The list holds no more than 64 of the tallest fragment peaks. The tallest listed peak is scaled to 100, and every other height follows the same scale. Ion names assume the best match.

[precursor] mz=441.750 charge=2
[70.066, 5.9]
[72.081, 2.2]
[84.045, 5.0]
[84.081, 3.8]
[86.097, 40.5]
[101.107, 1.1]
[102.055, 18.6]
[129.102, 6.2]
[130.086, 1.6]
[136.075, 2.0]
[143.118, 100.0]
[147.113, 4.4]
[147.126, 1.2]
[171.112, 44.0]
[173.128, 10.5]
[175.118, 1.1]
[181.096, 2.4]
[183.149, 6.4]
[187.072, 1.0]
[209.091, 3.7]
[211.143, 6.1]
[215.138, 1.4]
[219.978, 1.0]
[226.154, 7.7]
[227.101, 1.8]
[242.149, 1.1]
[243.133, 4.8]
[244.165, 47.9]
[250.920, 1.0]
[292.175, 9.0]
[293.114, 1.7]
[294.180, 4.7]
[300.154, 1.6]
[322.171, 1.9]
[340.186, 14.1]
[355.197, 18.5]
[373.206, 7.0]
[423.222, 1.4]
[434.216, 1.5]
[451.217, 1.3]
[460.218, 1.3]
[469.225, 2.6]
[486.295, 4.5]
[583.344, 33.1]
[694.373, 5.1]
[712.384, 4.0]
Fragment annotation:
m/z 147.11: y_1
m/z 244.17: y_2
m/z 373.21: y_3
m/z 486.30: y_4
m/z 583.34: y_5
m/z 292.18: y_5^2
m/z 712.38: y_6
m/z 171.11: b_2
m/z 300.15: b_3
m/z 129.10: y_1-H2O
m/z 130.09: y_1-NH3
m/z 226.15: y_2-H2O
m/z 355.20: y_3-H2O
m/z 694.37: y_6-H2O
m/z 143.12: a_2
m/z 183.15: int(PI-CO)
m/z 209.09: int(EP-H2O)
m/z 211.14: int(PI)
m/z 215.14: int(LE-CO)
m/z 227.10: int(EP)
m/z 243.13: int(LE)
m/z 340.19: int(LEP)
m/z 469.23: int(EPIE)
m/z 70.07: immonium P
m/z 84.05: immonium E-H2O
m/z 84.08: immonium K-NH3
m/z 86.10: immonium L/I
m/z 101.11: immonium K
m/z 102.06: immonium E
Proposed peptides:
  GLEPIEPK: 0.99
Chemical formula: C40H67N9O13; Monoisotopic mass: 881.4858 Da; Backbone bonds with an ion: 6 of 7; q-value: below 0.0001; Protein match: Citrate synthase (BATR1942_12355, A0ABM5LZZ4); Location: 140-147; Species: Bacillus atrophaeus; Neutral mass: 881.485 Da

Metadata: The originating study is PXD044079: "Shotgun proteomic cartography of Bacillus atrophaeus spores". Taxon: Bacillus atrophaeus ATCC 9372. Peptides were generated by digestion with trypsin. What were the spectra measured on? Q Exactive HF.